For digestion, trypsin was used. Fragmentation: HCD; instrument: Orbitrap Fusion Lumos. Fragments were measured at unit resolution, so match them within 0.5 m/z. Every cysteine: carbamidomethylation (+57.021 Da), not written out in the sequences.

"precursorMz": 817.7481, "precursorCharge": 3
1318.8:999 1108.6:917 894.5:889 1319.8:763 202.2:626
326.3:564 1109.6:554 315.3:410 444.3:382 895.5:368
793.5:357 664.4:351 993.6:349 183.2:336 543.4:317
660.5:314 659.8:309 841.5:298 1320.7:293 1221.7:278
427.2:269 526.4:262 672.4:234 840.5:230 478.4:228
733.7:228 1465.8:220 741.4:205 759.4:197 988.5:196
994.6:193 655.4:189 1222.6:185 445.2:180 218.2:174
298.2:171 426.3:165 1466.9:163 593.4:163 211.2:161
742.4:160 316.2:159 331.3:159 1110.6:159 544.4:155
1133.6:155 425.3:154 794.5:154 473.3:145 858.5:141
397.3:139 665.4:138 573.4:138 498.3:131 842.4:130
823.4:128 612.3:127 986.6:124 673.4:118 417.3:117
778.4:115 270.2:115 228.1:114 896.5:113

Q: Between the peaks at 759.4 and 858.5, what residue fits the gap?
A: A difference of 99.1 is observed; it matches valine (V), residue mass 99.1.

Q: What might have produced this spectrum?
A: SNIEVESVQFPIDVTEADFIAK
Confidence: firm
Next best: none close

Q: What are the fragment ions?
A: 202.2: b2, 218.2: y2, 298.2: b3-NH3, 315.3: b3, 331.3: y3, 397.3: y7++, 426.3: b4-H2O, 427.2: b4-NH3, 444.3: b4, 478.4: y4, 526.4: b5-NH3, 543.4: b5, 593.4: y5, 655.4: b6-NH3, 659.8: y12++, 664.4: y6, 665.4: y6 iso1, 672.4: b6, 673.4: b6 iso1, 733.7: y13++, 741.4: b7-H2O, 759.4: b7, 793.5: y7, 794.5: y7 iso1, 840.5: b8-H2O, 841.5: b8-NH3, 842.4: b8-NH3 iso1, 858.5: b8, 894.5: y8, 895.5: y8 iso1, 986.6: b9, 993.6: y9, 994.6: y9 iso1, 1108.6: y10, 1109.6: y10 iso1, 1133.6: b10, 1221.7: y11, 1222.6: y11 iso1, 1318.8: y12, 1319.8: y12 iso1, 1465.8: y13, 1466.9: y13 iso1

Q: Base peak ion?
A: m/z 1318.8 = y12; the last 12 residues (PIDVTEADFIAK), charge 1+.

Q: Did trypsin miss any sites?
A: Missed cleavages: none.

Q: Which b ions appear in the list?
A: b2, b3, b4, b5, b6, b7, b8, b9 and b10.

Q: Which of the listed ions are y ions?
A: y2, y3, y4, y5, y6, y7, y8, y9, y10, y11, y12 and y13.